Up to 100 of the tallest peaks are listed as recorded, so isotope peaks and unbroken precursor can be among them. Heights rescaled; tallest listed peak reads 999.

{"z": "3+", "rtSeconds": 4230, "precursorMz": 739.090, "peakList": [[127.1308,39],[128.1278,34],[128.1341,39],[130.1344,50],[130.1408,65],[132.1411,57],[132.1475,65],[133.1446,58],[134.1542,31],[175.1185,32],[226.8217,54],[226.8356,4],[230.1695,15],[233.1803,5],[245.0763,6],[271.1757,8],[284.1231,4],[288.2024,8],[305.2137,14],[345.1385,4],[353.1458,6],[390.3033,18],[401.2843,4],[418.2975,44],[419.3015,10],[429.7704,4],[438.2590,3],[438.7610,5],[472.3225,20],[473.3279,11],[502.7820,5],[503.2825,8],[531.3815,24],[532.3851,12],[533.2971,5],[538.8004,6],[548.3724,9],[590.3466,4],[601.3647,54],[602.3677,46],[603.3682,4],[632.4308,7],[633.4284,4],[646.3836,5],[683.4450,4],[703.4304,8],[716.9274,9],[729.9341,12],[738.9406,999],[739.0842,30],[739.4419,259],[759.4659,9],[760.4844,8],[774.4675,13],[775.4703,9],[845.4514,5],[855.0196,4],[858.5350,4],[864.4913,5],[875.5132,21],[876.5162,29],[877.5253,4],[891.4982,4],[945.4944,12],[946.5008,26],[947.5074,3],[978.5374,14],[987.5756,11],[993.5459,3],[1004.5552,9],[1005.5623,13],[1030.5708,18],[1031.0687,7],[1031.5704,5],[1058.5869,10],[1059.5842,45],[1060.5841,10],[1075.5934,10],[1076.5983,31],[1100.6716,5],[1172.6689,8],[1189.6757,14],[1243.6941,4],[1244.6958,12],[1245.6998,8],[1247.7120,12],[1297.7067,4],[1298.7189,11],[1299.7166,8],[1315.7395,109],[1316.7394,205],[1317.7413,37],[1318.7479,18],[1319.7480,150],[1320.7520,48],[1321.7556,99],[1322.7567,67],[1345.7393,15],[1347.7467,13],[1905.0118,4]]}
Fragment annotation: 978.5374 y6, 533.2971 b2, 646.3836 b3, 759.4659 b4, 858.5350 b5, 987.5756 b6, 1100.6716 b7, 739.0842 parent^3, 305.2137 whole tag, 127.1308 reporter ion, 128.1278 reporter ion, 128.1341 reporter ion, 130.1344 reporter ion, 130.1408 reporter ion, 132.1411 reporter ion, 132.1475 reporter ion, 133.1446 reporter ion, 134.1542 reporter ion
Candidates, best first: {"[TMTpro]-NNILVELHPVDESK[TMTpro]": "near certain, 99%"}
Chemical formula: C86[13C]14H165N21[15N]4O30
Monoisotopic mass: 2214.2505 Da
Share of listed intensity explained: 16%
Cleavages seen: 7 of 13
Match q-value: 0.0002
Source protein: Lipoprotein (Bd2382, Q6MKK6)
Location: 629-642
Taxon: Bdellovibrio bacteriovorus
Neutral mass: 2214.248 Da
Apparently also in the isolation window: [TMTpro]-LITQDEAILR (2+, m/z 738.44): 175.1185 y1, 288.2024 y2, 401.2843 y3, 472.3225 y4, 531.3815 b2, 601.3647 y5, 632.4308 b3, 760.4844 b4, 875.5132 b5, 945.4944 y8, 1004.5552 b6, 1058.5869 y9, 1075.5934 b7

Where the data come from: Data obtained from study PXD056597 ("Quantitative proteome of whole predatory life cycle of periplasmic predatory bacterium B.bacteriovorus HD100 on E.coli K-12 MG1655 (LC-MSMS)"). In terms of species, the sample is from Bdellovibrio bacteriovorus HD100. The sample: strain: HD100 and K-12 MG1655; material: cell pellet; genotype: wild type; medium: Ca/HEPES buffer. Protease used: trypsin. The measurements were made on Orbitrap Fusion Lumos.